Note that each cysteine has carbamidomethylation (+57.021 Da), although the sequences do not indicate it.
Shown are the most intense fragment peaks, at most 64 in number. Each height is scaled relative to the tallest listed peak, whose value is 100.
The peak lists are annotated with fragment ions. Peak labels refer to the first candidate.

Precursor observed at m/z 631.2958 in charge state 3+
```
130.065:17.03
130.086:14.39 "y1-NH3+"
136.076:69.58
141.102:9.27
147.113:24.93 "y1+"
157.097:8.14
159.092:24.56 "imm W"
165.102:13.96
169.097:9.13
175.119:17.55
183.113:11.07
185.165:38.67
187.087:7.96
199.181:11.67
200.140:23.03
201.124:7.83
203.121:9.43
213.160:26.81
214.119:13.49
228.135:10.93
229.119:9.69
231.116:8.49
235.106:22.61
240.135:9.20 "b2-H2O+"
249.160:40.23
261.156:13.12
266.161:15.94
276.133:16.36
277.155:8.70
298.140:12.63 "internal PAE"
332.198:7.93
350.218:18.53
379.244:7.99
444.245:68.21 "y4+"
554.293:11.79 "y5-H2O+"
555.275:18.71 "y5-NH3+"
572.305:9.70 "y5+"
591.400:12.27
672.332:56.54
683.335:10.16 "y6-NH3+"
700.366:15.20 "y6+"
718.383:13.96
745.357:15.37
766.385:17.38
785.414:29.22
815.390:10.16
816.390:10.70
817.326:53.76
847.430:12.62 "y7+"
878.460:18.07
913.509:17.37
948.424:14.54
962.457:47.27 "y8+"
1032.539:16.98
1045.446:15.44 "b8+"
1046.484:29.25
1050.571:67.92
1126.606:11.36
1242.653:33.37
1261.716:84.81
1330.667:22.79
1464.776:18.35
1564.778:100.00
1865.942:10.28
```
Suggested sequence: KEEEDWIDFQQPAEK (0.98)
Modifications: none | Molecular formula: C84H122N20O30 | Calculated monoisotopic mass: 1890.8636 Da | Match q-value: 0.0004 | Species: Nematostella vectensis | Measured neutral mass: 1890.866 Da

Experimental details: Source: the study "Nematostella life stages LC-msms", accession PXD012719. Sample organism: Nematostella vectensis. The peptides come from proteins digested with trypsin. The measurements were made on Q Exactive. Where isotope peaks gave a fragment's charge, it was converted to its singly charged m/z.